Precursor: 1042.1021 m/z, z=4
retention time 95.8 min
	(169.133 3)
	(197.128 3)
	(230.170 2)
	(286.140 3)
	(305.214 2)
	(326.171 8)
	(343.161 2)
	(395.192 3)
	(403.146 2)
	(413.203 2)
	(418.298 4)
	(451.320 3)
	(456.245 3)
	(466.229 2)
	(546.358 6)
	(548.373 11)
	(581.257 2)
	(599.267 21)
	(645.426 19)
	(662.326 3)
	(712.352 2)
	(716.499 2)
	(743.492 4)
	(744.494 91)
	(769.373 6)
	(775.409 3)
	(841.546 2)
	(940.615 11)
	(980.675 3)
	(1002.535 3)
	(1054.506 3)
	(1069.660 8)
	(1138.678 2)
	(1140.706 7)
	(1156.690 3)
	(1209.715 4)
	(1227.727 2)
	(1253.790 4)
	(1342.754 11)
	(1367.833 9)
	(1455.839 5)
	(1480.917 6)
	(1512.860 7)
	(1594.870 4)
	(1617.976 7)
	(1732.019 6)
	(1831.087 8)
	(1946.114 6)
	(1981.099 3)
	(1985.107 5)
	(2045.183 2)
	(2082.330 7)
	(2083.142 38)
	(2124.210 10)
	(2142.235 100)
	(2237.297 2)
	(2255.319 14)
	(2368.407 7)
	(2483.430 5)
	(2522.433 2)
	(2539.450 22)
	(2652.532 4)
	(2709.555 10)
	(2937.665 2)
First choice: (+304.21)-LQVVPVESADLGIGDLIPVDVNHLNIC(+57.02)K(+304.21)PK(+304.21), probability 0.99
Bond coverage: 28 of 29; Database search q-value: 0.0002; Organism: Rattus norvegicus; Precursor neutral mass: 4164.379 Da
Annotation: y13 (2142.235), b4 (744.494), internal PVESAD (599.267), b3 (645.426), y14 (2255.319), y2 (548.373), b6 (940.615), b10 (1342.754), y13-H2O (2124.210), y6 (1367.833), b7 (1069.660), y10 (1831.087), internal PVE (326.171), y8 (1617.976), y4 (1140.706), y15 (2368.407), b12 (1512.860), y9 (1732.019), y11 (1946.114), y7 (1480.917), b2 (546.358), y16 (2483.430), b11 (1455.839), b9-H2O (1209.715), b1 (418.298), y5 (1253.790), b8 (1156.690), internal DLG (286.140), y1 (451.320), internal VP-CO (169.133), y3 (980.675), internal PVDVNH (662.326), internal VP (197.128), y17-H2O (2522.433), internal PVES (413.203), b9 (1227.727), a4 (716.499), b5 (841.546), internal ESAD (403.146), y12 (2045.183), y14-H2O (2237.297), internal GIGD (343.161), intact tag (305.214), b8-H2O (1138.678)

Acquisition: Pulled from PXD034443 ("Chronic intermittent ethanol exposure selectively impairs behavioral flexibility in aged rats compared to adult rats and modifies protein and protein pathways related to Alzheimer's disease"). The sample was taken from Rattus norvegicus. Experimental condition: material: hippocampus; time: aged (70 weeks old at start); tmt mix: ethanol gavage and water gavage rats; fraction: 12. Digest: trypsin. Analysis was carried out on Q Exactive HF.